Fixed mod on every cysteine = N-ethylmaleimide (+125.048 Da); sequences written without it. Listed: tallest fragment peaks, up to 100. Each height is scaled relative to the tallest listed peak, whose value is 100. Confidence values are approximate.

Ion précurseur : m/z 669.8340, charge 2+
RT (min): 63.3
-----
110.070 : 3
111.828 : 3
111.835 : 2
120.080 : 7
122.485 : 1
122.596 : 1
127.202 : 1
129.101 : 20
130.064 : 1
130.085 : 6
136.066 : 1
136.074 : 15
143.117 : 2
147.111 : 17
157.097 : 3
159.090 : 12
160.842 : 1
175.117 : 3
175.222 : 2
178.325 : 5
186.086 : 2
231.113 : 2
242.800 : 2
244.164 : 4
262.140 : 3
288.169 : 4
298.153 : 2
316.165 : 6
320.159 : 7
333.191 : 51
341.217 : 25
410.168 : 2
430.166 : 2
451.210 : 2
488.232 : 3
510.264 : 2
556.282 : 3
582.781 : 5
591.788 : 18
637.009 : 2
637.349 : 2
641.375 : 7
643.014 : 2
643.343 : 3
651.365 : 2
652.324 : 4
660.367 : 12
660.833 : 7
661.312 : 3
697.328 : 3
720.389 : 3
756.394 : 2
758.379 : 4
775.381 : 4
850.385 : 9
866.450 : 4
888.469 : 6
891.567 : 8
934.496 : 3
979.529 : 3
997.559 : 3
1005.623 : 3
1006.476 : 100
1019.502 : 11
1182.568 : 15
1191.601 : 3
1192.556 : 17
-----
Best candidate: GVYMIRGNDWK (0.99)
PTMs: none
Chemical formula: C60H91N17O16S
Precursor mass error: -1.2 ppm
Intensity explained: 66%
Bonds covered: 7 of 10
Peaks accounted for: 147.111 = y_1, 333.191 = y_2, 775.381 = y_6, 888.469 = y_7, 1019.502 = y_8, 510.264 = y_8(2+), 1182.568 = y_9, 591.788 = y_9(2+), 157.097 = b_2, 320.159 = b_3, 720.389 = b_6, 1006.476 = b_9, 1192.556 = b_10, 130.085 = y_1-NH3, 316.165 = y_2-NH3, 582.781 = y_9-H2O(2+), 129.101 = a_2, 660.833 = precursor-H2O(2+), 661.312 = precursor-NH3(2+), 136.074 = Imm-Y, 159.090 = Imm-W

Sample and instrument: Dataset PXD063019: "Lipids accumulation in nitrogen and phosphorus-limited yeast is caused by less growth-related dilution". Species in the dataset: Yarrowia lipolytica and Rhodotorula toruloides. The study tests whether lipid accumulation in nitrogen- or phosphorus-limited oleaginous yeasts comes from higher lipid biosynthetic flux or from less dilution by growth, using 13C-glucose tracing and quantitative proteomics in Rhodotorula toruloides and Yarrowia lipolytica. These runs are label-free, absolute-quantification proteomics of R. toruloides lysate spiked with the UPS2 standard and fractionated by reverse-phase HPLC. Recorded for this sample: strain: IFO0880; material: cells; method: label-free data-dependent acquisition, Orbitrap Fusion Lumos. The proteins were cleaved with trypsin. The experiment used HCD for fragmentation.